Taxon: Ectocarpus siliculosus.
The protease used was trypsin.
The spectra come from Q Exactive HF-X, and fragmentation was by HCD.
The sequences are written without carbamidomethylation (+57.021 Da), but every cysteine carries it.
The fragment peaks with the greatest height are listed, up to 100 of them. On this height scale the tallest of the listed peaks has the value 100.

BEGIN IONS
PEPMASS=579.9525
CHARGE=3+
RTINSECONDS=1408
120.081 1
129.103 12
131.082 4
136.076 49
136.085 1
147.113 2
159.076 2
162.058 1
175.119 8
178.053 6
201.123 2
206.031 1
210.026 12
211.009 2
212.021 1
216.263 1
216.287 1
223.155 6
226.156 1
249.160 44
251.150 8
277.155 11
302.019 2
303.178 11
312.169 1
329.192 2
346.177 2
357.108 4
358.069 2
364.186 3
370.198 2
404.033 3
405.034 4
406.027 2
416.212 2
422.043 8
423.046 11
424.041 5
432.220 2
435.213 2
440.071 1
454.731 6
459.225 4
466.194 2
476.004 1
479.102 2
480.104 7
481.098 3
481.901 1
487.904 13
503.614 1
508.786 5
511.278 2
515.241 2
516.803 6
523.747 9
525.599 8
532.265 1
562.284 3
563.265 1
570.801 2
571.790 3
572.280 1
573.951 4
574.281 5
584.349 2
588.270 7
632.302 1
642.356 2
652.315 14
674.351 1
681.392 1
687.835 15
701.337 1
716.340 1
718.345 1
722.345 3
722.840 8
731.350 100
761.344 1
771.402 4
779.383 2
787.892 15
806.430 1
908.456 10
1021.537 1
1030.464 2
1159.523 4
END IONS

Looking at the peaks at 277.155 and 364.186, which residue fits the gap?
Subtraction gives 87.031, which matches the residue mass of serine (S) (87.032).

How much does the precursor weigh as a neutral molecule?
The neutral mass is 1736.836 Da, from (m/z − 1.00728) × 3.

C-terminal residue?
It is arginine (R).

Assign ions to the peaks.
175.119 (y1) | 303.178 (y2) | 432.220 (y3) | 632.302 (y5) | 761.344 (y6) | 459.225 (y7++) | 523.747 (y8++) | 588.270 (y9++) | 652.315 (y10++) | 687.835 (y11++) | 731.350 (y12++) | 487.904 (y12+++) | 787.892 (y13++) | 525.599 (y13+++) | 277.155 (b2) | 364.186 (b3) | 718.345 (b12++) | 722.345 (y12-H2O++) | 722.840 (y12-NH3++) | 779.383 (y13-NH3++) | 346.177 (b3-H2O) | 674.351 (b6-H2O) | 249.160 (a2) | 573.951 (parent-H2O+++) | 574.281 (parent-NH3+++) | 131.082 (internal SA-CO) | 159.076 (internal SA) | 201.123 (internal LS) | 416.212 (internal SAKE) | 136.076 (Y immonium)

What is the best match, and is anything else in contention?
1. YLSAKEEREAEEQR (0.99)